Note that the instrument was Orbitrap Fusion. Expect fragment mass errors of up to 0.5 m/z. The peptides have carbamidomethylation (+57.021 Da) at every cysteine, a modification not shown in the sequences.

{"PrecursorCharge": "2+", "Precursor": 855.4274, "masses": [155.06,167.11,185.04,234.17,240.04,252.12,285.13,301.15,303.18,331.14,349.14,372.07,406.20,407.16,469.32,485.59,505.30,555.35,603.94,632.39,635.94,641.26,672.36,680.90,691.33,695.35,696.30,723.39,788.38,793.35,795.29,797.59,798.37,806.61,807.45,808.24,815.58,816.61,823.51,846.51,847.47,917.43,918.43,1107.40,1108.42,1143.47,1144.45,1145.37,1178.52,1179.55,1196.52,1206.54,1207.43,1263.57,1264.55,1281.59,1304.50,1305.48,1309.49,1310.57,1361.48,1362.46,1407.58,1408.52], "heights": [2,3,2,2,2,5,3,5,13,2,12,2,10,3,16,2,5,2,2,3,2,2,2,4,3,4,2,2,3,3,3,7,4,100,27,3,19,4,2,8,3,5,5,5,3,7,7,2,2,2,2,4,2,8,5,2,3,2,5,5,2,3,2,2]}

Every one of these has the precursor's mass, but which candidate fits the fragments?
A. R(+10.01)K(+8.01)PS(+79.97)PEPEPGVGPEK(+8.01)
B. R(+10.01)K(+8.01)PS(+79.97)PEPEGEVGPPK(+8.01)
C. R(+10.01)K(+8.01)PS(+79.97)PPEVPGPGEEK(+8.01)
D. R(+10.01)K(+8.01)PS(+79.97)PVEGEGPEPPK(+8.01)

B, that is, R(+10.01)K(+8.01)PS(+79.97)PEPEGEVGPPK(+8.01).

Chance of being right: 99%
Peaks accounted for: 155.06 [y1] | 234.17 [y2-18] | 252.12 [y2] | 285.13 [b2-18] | 303.18 [b2] | 331.14 [y3-18] | 349.14 [y3] | 406.20 [y4] | 407.16 [y4 13C] | 469.32 [b4-98] | 505.30 [y5] | 632.39 [b12-98^2] | 680.90 [b13-98^2] | 691.33 [y7] | 695.35 [b6-98] | 696.30 [b6-98 13C] | 793.35 [b6] | 806.61 [prec-98^2] | 846.51 [prec-18^2] | 917.43 [y9] | 1107.40 [b10-98] | 1108.42 [b10-98 13C] | 1143.47 [y11] | 1206.54 [b11-98] | 1207.43 [b11-98 13C] | 1263.57 [b12-98] | 1264.55 [b12-98 13C] | 1304.50 [b11] | 1305.48 [b11 13C] | 1309.49 [y13-98] | 1310.57 [y12] | 1361.48 [b12] | 1407.58 [y13]